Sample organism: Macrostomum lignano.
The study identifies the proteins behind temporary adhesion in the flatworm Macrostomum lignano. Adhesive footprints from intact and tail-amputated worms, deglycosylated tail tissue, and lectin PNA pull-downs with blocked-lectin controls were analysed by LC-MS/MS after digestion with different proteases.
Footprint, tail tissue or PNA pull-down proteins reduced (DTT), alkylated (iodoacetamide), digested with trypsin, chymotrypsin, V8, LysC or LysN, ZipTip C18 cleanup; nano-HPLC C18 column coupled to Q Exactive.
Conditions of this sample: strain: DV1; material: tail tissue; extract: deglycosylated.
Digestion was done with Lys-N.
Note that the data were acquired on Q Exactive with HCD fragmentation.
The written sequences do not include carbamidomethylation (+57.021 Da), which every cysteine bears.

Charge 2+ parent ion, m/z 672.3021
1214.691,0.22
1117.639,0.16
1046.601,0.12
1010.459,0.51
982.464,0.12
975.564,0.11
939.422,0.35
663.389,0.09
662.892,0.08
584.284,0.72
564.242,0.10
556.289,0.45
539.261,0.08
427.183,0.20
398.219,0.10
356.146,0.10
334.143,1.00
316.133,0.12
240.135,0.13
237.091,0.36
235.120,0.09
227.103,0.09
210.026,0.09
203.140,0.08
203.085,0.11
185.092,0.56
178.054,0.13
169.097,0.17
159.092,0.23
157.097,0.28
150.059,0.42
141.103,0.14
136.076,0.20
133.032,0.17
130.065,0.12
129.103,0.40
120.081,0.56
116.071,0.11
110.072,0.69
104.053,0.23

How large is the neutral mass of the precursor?
Neutral mass: 1342.590 Da; formula: (m/z − 1.00728) × 2.

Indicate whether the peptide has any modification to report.
No, none.

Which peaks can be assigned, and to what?
104.053,immonium M
110.072,immonium H
120.081,immonium F
141.103,AP-28 internal
150.059,y1
157.097,PS-28 internal
169.097,AP internal
185.092,PS internal
227.103,PE internal
235.120,HP internal
237.091,y2
316.133,b3-18
334.143,b3
356.146,PEE internal
398.219,FLH internal
427.183,PEEA internal
556.289,a5
584.284,b5
939.422,b8
982.464,a9
1010.459,b9

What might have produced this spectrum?
ADFLHPEEAPSM - 99%

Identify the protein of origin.
Reticulocalbin-3 (A0A1I8IIN6), residues 244 to 255; the same sequence is also encoded elsewhere (other genes: 2).

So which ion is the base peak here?
m/z 334.143 corresponds to b3, i.e. the first 3 residues (ADF), charge 1+.

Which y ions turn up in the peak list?
y1 and y2.

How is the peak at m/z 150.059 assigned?
m/z 150.059 is y1: the last residue (M), charge 1+.